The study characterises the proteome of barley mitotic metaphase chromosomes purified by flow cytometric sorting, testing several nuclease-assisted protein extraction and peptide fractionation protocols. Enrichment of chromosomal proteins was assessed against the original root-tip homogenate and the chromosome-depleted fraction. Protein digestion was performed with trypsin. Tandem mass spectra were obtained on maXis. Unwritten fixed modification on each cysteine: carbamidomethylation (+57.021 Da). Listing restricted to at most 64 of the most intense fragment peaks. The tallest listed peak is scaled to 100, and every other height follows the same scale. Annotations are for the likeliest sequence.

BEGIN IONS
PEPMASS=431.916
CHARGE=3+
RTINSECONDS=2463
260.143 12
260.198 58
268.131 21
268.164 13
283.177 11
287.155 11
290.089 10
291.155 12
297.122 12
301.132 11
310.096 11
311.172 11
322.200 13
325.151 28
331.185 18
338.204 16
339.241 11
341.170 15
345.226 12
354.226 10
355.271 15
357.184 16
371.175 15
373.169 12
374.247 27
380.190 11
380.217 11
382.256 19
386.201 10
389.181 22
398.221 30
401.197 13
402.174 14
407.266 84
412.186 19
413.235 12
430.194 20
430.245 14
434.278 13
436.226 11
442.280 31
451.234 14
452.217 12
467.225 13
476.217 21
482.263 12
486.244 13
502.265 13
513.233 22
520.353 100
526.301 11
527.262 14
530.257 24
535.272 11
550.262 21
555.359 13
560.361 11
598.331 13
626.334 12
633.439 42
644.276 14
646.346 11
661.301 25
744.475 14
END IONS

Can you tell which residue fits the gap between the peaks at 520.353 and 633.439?
The match is leucine or isoleucine (L/I): gap 113.086, residue mass 113.084.

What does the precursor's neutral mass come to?
Neutral mass = 3 × (m/z − 1.00728) = 1292.726 Da.

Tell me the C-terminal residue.
Lysine, i.e. K.

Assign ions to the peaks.
  260.143 b2
  260.198 y2
  371.175 b3-H2O
  374.247 int(LLF)
  389.181 b3
  407.266 y3
  476.217 b4
  520.353 y4
  633.439 y5
  644.276 b6-NH3
  661.301 b6
  744.475 y6-NH3

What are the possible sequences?
1. MKESGQLLFLK, 99%

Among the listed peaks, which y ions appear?
y2, y3, y4 and y5.

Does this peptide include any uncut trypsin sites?
1, located after K2.

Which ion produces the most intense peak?
Identity of m/z 520.353: y4 - the last 4 residues (LFLK), charge 1+.

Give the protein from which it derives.
HMG-Y-related protein A (LOC123452257, F2EHE1), residues 63 to 73.